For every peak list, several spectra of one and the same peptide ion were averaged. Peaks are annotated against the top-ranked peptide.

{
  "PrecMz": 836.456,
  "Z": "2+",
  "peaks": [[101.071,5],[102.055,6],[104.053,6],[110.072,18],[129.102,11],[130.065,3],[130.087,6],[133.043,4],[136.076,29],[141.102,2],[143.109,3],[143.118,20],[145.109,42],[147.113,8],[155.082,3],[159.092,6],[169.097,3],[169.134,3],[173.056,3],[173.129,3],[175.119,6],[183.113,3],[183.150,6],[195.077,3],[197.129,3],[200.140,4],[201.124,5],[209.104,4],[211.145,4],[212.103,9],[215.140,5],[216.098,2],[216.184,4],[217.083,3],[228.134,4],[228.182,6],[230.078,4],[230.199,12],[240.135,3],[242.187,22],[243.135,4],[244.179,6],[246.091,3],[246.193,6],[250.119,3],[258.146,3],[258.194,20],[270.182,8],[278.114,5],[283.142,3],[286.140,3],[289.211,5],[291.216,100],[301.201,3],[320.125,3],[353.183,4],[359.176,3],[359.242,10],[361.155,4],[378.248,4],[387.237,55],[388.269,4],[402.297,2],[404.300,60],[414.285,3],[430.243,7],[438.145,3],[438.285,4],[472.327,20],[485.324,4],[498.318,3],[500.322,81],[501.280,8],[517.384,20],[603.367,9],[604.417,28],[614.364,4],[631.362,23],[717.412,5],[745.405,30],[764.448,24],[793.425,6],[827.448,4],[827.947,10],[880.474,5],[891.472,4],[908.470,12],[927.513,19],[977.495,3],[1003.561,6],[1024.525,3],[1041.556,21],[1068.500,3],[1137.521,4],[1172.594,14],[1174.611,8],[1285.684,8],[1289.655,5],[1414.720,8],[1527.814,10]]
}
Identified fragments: 102.055 = E immonium | 104.053 = M immonium | 133.043 = C(cam) immonium | 136.076 = Y immonium | 145.109 = tag ion | 173.129 = SL-CO internal | 183.113 = SL-H2O internal | 201.124 = SL internal | 215.140 = EL-CO internal | 230.199 = a1 | 243.135 = EL internal | 246.091 = MN internal | 250.119 = NY-CO internal | 258.194 = b1 | 278.114 = NY internal | 291.216 = y1 | 359.176 = LMN internal | 359.242 = a2 | 361.155 = C[+57.0215]SL internal | 387.237 = b2 | 404.300 = y2 | 438.145 = NYC[+57.0215] internal | 472.327 = a3 | 500.322 = b3 | 517.384 = y3 | 603.367 = a4 | 604.417 = y4 | 631.362 = b4 | 717.412 = a5 | 745.405 = b5 | 764.448 = y5 | 827.448 = parent-H2O 2+ | 827.947 = parent-NH3 2+ | 880.474 = a6 | 908.470 = b6 | 927.513 = y6 | 1024.525 = y7-NH3 | 1041.556 = y7 | 1068.500 = b7 | 1137.521 = b8-H2O | 1172.594 = y8 | 1285.684 = y9 | 1414.720 = y10
Likeliest peptide: [+144.1021]-LELMNYC[+57.0215]SLLK[+144.1021] (prob. 0.99)
Modified residues: an iTRAQ 4-plex tag on the N-terminus, carbamidomethylation on C7 and an iTRAQ 4-plex tag on K11
Calculated monoisotopic mass: 1670.8979 Da
Intensity explained: 70%
Protein: Serine-repeat antigen protein 5 (SERA5, Q9TY95)
Location: 439-449
Species: Plasmodium falciparum
Order taken from the database: none

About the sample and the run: Taxonomy: Plasmodium falciparum. Peptide fragmentation: HCD.